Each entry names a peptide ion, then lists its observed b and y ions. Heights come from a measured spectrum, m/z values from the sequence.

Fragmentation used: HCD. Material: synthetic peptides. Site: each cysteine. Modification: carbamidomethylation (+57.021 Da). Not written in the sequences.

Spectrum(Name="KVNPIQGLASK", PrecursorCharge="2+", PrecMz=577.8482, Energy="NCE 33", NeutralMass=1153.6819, mz=np.array([147.113, 228.171, 234.145, 305.182, 342.214, 369.219, 407.245, 418.266, 439.266, 464.267, 475.287, 552.350, 603.346, 680.409, 716.430, 737.430, 813.483, 850.515, 921.552, 927.526, 1008.584, 1026.594]), intensity=np.array([30, 20, 44, 28, 23, 8, 15, 8, 2, 5, 36, 13, 31, 5, 15, 16, 100, 13, 13, 85, 7, 31]), label=["y1", "b2", "y2", "y3", "b3", "b7(2+)", "y8(2+)", "y4", "b4", "y9(2+)", "y5", "b5", "y6", "b6", "y7", "b7", "y8", "b8", "b9", "y9", "b10", "y10"])

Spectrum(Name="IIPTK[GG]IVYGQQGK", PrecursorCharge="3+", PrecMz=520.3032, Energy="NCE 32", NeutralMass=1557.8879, mz=np.array([147.113, 204.134, 227.175, 332.193, 340.672, 390.206, 440.287, 460.251, 517.273, 567.817, 618.341, 666.867, 680.336, 723.409, 779.405, 892.489, 1134.627, 1235.674]), intensity=np.array([7, 16, 32, 14, 7, 2, 1, 5, 56, 9, 12, 100, 80, 2, 37, 21, 8, 4]), label=["y1", "y2", "b2", "y3", "y6(2+)", "y7(2+)", "b7(2+)", "y4", "y5", "y9(2+)", "y10(2+)", "y11(2+)", "y6", "y12(2+)", "y7", "y8", "y9", "y10"])

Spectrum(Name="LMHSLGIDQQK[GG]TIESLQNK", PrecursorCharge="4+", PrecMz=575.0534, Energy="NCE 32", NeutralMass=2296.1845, mz=np.array([147.113, 261.156, 382.191, 389.214, 434.223, 469.223, 498.253, 502.298, 562.282, 582.307, 587.825, 589.330, 639.328, 715.884, 718.373, 733.875, 752.412, 831.457, 867.439, 932.505, 995.498, 1123.556]), intensity=np.array([28, 44, 22, 26, 17, 17, 9, 29, 6, 17, 8, 94, 84, 8, 100, 17, 44, 31, 26, 24, 15, 16]), label=["y1", "y2", "b3", "y3", "b8(2+)", "b4", "b9(2+)", "y4", "b10(2+)", "b5", "y9(2+)", "y5", "b6", "y11(2+)", "y6", "b12(2+)", "b7", "y7", "b8", "y8", "b9", "b10"])

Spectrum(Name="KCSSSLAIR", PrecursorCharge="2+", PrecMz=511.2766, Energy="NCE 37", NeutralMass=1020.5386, mz=np.array([175.119, 288.203, 289.133, 359.240, 472.324, 559.356, 646.388, 733.420, 893.451]), intensity=np.array([21, 2, 7, 5, 4, 8, 19, 68, 100]), label=["y1", "y2", "b2", "y3", "y4", "y5", "y6", "y7", "y8"])

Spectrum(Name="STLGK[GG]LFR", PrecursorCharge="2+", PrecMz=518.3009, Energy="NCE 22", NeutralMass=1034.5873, mz=np.array([175.119, 189.087, 302.171, 322.187, 359.193, 367.719, 424.261, 435.271, 474.785, 601.330, 677.409, 714.414, 734.431, 847.515, 861.483]), intensity=np.array([16, 31, 5, 26, 6, 2, 100, 23, 17, 12, 13, 21, 90, 59, 13]), label=["y1", "b2", "b3", "y2", "b4", "y5(2+)", "y6(2+)", "y3", "y7(2+)", "b5", "y4", "b6", "y5", "y6", "b7"])

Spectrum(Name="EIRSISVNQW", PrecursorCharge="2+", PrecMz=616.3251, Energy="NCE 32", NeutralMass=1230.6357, mz=np.array([205.097, 333.156, 447.199, 514.280, 599.351, 686.383, 785.452, 899.495, 1027.553]), intensity=np.array([54, 16, 10, 18, 16, 57, 80, 100, 74]), label=["y1", "y2", "y3", "b9(2+)", "b5", "b6", "b7", "b8", "b9"])

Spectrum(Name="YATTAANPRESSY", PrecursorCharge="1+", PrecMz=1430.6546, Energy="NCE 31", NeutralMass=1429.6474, mz=np.array([579.277, 693.320, 738.342, 852.385, 946.474, 1075.517, 1249.581, 1267.591]), intensity=np.array([7, 8, 58, 8, 17, 11, 11, 100]), label=["b6", "b7", "y6", "y7", "b9", "b10", "b12", "y12"])

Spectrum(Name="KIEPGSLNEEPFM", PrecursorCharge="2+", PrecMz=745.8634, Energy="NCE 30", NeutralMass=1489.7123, mz=np.array([150.058, 242.186, 297.127, 371.229, 394.180, 420.235, 484.756, 523.222, 549.277, 597.804, 612.335, 671.338, 725.419, 839.462, 968.505, 1097.547, 1120.498, 1341.668]), intensity=np.array([10, 4, 31, 37, 100, 2, 2, 2, 4, 7, 5, 4, 9, 8, 12, 70, 15, 3]), label=["y1", "b2", "y2", "b3", "y3", "b8(2+)", "b9(2+)", "y4", "b10(2+)", "b11(2+)", "b6", "b12(2+)", "b7", "b8", "b9", "b10", "y10", "b12"])

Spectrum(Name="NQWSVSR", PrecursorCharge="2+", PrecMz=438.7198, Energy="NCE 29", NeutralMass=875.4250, mz=np.array([175.119, 243.109, 262.151, 361.219, 429.188, 448.251, 634.331, 762.389]), intensity=np.array([8, 25, 13, 13, 4, 79, 100, 2]), label=["y1", "b2", "y2", "y3", "b3", "y4", "y5", "y6"])

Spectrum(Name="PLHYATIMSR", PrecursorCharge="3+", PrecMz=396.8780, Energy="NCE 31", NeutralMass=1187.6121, mz=np.array([175.119, 211.144, 253.641, 256.137, 262.151, 291.655, 342.179, 348.203, 393.191, 489.745, 506.276, 511.266, 607.323, 678.360, 683.351, 841.424]), intensity=np.array([21, 4, 1, 11, 28, 10, 4, 45, 100, 2, 37, 16, 35, 10, 12, 7]), label=["y1", "b2", "y4(2+)", "b4(2+)", "y2", "b5(2+)", "b6(2+)", "b3", "y3", "y8(2+)", "y4", "b4", "y5", "y6", "b6", "y7"])

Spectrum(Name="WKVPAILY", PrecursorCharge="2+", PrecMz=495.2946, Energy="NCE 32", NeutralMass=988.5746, mz=np.array([182.081, 291.674, 295.165, 315.182, 404.758, 414.250, 576.339, 582.340, 695.424, 803.503, 808.508]), intensity=np.array([60, 1, 31, 9, 1, 100, 3, 22, 74, 1, 12]), label=["y1", "b5(2+)", "y2", "b2", "b7(2+)", "b3", "y5", "b5", "b6", "y7", "b7"])

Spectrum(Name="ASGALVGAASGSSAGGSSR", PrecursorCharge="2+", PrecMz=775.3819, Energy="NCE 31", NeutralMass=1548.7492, mz=np.array([159.076, 175.119, 216.098, 287.135, 400.219, 463.226, 499.287, 534.263, 556.309, 621.295, 627.346, 698.383, 708.327, 765.349, 852.381, 923.418, 994.455, 1051.476, 1150.545, 1263.629, 1391.687]), intensity=np.array([1, 4, 8, 17, 16, 2, 7, 3, 2, 4, 2, 2, 4, 16, 27, 31, 18, 100, 37, 8, 1]), label=["b2", "y1", "b3", "b4", "b5", "y5", "b6", "y6", "b7", "y7", "b8", "b9", "y8", "y9", "y10", "y11", "y12", "y13", "y14", "y15", "y17"])